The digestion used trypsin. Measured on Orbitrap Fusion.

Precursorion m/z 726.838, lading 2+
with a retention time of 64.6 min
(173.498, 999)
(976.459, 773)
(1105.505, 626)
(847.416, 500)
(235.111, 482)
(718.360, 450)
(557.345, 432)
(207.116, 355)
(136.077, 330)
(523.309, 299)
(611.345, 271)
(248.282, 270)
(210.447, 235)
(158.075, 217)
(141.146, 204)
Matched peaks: 557.35 = y5+, 718.36 = y6+, 847.42 = y7+, 976.46 = y8+, 1105.51 = y9+, 235.11 = b2+, 207.12 = a2+, 136.08 = immonium Y
Sequences that fit:
  AYLEEEC(cm)PATLR | probable, 90%
PTMs: carboxymethylation on C7 | Elemental formula: C62H97N15O23S | Matched intensity: 61% | Bond coverage: 6 of 11 | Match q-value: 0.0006